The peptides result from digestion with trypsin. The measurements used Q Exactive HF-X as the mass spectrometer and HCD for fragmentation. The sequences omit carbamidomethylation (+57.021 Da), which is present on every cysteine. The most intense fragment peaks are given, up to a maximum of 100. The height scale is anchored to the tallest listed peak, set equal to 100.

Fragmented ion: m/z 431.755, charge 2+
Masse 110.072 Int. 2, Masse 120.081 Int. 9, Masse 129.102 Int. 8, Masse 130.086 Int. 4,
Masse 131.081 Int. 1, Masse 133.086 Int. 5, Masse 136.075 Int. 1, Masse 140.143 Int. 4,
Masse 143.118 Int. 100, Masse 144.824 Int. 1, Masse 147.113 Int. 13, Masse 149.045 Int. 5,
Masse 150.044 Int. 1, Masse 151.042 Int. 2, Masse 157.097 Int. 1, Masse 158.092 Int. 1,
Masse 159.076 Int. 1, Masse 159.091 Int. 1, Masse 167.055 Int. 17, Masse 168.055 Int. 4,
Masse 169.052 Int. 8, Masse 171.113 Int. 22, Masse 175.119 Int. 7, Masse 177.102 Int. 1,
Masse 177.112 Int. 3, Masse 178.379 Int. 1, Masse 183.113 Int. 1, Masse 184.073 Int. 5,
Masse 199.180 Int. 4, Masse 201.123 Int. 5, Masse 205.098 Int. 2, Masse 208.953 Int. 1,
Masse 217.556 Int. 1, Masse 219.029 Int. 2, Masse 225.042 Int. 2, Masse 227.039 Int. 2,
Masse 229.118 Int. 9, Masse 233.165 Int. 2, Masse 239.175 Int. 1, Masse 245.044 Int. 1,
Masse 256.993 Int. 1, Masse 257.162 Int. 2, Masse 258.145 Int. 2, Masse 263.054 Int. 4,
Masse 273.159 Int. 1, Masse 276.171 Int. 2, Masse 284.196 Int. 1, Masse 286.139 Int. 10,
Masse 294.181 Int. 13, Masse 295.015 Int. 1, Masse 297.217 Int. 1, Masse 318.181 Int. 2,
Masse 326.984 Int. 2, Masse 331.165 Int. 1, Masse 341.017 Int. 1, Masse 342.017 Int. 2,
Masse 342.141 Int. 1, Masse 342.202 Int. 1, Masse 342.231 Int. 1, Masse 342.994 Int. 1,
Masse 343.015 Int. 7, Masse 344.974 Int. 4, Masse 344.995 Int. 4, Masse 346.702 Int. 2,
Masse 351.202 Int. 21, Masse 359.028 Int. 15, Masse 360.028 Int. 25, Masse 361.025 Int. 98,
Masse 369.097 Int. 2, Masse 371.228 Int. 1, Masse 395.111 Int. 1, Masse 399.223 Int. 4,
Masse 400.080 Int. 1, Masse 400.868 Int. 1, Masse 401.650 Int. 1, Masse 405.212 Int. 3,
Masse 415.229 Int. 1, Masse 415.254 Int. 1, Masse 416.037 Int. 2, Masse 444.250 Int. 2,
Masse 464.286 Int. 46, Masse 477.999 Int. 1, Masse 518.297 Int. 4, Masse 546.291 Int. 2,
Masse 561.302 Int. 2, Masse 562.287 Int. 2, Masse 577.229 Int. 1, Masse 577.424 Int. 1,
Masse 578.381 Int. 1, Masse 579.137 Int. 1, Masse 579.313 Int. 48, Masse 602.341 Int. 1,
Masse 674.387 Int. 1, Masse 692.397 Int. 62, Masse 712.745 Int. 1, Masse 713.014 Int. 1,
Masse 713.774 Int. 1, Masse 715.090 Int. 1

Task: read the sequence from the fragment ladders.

For the precursor at m/z 431.755 in charge state 2+, the neutral mass is 861.495 Da.

y series, C-terminal end first, starting from the mass of water plus a proton (19.018):
y1 147.113: +128.095 = K
y2 294.181: +147.068 = F
y3 351.202: +57.021 = G
y4 464.286: +113.084 = L/I
y5 579.313: +115.027 = D
y6 692.397: +113.084 = L/I
From the end of the y ladder to the whole peptide (MH+): 170.11 = possibly A + V, or G + L/I (order not shown)

b ions: N-terminus first, starting mass one proton (1.007):
b2 171.113: +170.106 = possibly A + V, or G + L/I (order not shown)
b3 284.196: +113.083 = L/I
b4 399.223: +115.027 = D

Partial sequence: [gap 170.106]LDLGFK. Any L could be I.

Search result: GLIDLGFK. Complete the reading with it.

GL weighs 170.106, for the gap of 170.106.
Its calculated mass is 861.496 Da, and the precursor gives 861.495.

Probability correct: 99%
Identified fragments:
147.113  y1
294.181  y2
351.202  y3
464.286  y4
579.313  y5
692.397  y6
346.702  y6^2+
171.113  b2
284.196  b3
399.223  b4
129.102  y1-H2O
130.086  y1-NH3
276.171  y2-H2O
561.302  y5-H2O
562.287  y5-NH3
674.387  y6-H2O
143.118  a2
371.228  a4
177.102  int. GF-CO
201.123  int. ID-CO
205.098  int. GF
229.118  int. ID
286.139  int. DLG
318.181  int. LGF
342.202  int. LID
120.081  imm(F)